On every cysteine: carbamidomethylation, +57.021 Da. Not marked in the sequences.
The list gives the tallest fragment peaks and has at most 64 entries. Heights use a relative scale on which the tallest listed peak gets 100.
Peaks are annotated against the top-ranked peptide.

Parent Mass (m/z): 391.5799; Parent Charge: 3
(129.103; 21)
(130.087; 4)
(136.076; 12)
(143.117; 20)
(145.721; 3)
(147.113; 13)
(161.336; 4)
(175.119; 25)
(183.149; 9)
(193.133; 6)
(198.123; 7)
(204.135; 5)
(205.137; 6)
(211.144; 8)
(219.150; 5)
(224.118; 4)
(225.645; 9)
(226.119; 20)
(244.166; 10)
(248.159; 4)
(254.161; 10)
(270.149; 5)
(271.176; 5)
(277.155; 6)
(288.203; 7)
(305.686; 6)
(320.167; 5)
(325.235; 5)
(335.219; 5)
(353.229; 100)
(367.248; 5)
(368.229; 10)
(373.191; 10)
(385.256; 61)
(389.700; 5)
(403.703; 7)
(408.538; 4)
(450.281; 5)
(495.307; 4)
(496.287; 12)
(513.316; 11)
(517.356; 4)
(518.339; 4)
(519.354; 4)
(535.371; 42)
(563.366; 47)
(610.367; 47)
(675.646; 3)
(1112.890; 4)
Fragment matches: 175.119: y1; 288.203: y2; 385.256: y3; 193.133: y3++; 513.316: y4; 610.367: y5; 305.686: y5++; 254.161: b2; 353.229: b3; 450.281: b4; 225.645: b4++; 563.366: b5; 271.176: y2-NH3; 367.248: y3-H2O; 368.229: y3-NH3; 495.307: y4-H2O; 496.287: y4-NH3; 335.219: b3-H2O; 325.235: a3; 535.371: a5; 183.149: internal-PL-CO; 198.123: internal-PQ-CO; 211.144: internal-PL; 226.119: internal-PQ
What it could be: {"RPVPLPQPLR": 0.99}
Modifications: none
Formula: C54H93N17O12
Calculated mass: 1171.7190 Da
Bonds covered: 8 of 9

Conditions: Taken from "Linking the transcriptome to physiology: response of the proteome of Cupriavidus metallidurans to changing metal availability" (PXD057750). Species sampled: Cupriavidus metallidurans CH34. Sample conditions: medium: Tris-buffered mineral salt medium with sodium gluconate. Protease for the digest: trypsin. The instrument was Orbitrap Exploris 480, and the fragmentation method was HCD.